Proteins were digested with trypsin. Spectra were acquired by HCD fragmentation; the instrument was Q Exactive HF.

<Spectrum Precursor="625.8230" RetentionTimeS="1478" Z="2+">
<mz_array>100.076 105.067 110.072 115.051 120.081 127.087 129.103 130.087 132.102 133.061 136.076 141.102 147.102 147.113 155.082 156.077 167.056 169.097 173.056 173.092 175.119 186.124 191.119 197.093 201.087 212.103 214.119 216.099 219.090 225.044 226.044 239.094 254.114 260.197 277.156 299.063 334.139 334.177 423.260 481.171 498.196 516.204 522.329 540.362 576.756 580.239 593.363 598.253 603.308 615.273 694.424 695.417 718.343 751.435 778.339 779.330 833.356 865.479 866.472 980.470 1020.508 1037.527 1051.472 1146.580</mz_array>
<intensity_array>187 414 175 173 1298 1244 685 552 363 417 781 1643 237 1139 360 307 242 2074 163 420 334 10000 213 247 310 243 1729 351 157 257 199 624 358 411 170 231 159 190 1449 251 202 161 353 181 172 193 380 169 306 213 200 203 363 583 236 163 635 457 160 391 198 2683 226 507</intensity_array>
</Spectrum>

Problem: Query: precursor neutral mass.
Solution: The neutral mass is 1249.631 Da, from (m/z − 1.00728) × 2.

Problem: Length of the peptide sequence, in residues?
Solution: It has 12 residues.

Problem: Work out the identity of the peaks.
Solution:
147.113  y1
260.197  y2
423.260  y3
522.329  y4
593.363  y5
751.435  y7
865.479  y8
1037.527  y10
214.119  b2
129.103  y1-H2O
130.087  y1-NH3
1020.508  y10-NH3
197.093  b2-NH3
254.114  b3-NH3
186.124  a2
155.082  int TA-H2O
173.056  int GD
173.092  int TA
277.156  int YL
334.177  int AVY
136.076  Y immonium

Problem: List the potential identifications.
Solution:
* NVGDNGTAVYLK: 99%

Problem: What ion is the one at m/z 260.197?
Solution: The m/z 260.197 peak is y2, meaning the last 2 residues (LK), charge 1+.

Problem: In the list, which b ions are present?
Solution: b2.

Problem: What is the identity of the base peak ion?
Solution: The signal at m/z 186.124 is annotated a2: the first 2 residues (NV), charge 1+, minus CO.

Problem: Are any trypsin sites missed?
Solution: None.